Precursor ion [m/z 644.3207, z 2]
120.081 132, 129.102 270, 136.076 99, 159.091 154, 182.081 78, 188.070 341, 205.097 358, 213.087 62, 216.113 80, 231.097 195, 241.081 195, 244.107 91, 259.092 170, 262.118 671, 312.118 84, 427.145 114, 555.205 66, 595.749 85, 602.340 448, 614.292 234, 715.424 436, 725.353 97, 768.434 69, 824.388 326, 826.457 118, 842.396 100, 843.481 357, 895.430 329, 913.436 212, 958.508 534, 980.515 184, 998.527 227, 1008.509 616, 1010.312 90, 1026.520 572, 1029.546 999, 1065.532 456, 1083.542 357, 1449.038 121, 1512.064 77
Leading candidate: EEADQLRALGW
Posterior probability: 0.99
Other contenders: none
Monoisotopic mass: 1286.6255 Da | Precursor mass error: +1.0 ppm | Cleavages seen: 9 of 10 | From protein: Peroxisomal leader peptide-processing protease (TYSND1, Q2T9J0) | Position in protein: 174-184 | Organism: Homo sapiens | Precursor neutral mass: 1286.627 Da
Annotated peaks: 159.091 (immonium W); 205.097 (y1); 231.097 (a2); 241.081 (b2-H2O); 244.107 (y2-H2O); 259.092 (b2); 262.118 (y2); 312.118 (b3-H2O); 427.145 (b4-H2O); 555.205 (b5-H2O); 602.340 (y5); 715.424 (y6); 824.388 (b7-H2O); 826.457 (y7-NH3); 842.396 (b7); 843.481 (y7); 895.430 (b8-H2O); 913.436 (b8); 958.508 (y8); 998.527 (a9); 1008.509 (b9-H2O); 1026.520 (b9); 1029.546 (y9); 1065.532 (b10-H2O); 1083.542 (b10)

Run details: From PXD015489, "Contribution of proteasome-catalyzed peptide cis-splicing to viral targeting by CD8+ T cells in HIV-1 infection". Taxon: Homo sapiens. Recorded for this sample: strain: C8166; material: T cell line cells; treatment: uninfected; extract: HLA class I-bound peptides (W6/32 immunoprecipitation). The workflow contained no protease digestion step. MS instrument: Orbitrap Fusion Lumos.